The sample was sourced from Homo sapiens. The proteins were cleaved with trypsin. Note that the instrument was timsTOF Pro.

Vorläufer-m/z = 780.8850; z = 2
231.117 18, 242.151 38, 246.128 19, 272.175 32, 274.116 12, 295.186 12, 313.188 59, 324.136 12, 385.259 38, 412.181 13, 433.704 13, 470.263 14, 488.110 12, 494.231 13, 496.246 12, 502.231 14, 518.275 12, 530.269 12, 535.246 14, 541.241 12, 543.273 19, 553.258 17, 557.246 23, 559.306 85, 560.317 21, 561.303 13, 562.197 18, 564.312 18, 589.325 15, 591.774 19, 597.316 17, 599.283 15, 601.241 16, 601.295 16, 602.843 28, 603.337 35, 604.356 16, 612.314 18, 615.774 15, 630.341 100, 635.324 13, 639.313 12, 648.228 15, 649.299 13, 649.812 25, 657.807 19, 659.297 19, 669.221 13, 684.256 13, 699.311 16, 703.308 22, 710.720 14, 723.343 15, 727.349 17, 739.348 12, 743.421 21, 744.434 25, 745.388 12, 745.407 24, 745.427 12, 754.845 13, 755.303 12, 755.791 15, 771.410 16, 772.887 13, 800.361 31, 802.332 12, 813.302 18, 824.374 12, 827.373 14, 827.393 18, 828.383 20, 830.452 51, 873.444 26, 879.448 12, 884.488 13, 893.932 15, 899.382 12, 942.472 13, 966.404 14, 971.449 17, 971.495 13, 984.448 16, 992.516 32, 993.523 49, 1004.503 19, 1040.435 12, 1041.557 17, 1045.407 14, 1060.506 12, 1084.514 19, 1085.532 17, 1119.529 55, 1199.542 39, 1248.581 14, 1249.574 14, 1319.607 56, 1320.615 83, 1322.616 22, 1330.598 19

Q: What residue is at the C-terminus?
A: Arginine [R].

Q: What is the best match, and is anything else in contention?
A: LQAEDC(pam)SIAC(pam)LPR, 99%

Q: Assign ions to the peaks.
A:
y2	272.175
y3	385.259
y4	559.306
y5	630.341
y6	743.421
y7	830.452
y8	1004.503
y9	1119.529
y10	1248.581
y11	1319.607
b2	242.151
b3	313.188
b5	557.246
y10-H2O(2+)	615.774
b9-H2O	984.448
y10 iso1	1249.574
y11 iso1	1320.615